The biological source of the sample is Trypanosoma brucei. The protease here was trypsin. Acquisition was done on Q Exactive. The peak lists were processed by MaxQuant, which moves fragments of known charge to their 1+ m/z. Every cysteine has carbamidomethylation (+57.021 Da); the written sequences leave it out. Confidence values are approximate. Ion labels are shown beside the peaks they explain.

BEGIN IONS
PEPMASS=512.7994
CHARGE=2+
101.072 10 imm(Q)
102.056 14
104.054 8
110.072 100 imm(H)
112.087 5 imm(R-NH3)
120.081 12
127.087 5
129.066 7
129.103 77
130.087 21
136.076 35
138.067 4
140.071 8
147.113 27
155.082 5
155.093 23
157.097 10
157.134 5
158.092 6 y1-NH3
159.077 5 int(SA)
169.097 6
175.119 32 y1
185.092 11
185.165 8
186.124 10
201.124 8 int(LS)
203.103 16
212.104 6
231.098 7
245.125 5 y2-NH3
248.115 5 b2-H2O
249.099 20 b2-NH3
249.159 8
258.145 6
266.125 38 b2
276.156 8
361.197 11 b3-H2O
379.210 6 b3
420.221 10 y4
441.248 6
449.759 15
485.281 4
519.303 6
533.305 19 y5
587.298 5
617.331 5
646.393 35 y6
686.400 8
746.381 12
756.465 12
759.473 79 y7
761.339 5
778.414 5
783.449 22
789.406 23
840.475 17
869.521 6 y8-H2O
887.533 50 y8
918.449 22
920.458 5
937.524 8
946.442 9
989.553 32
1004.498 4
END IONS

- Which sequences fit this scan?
  HQIILSASR - firm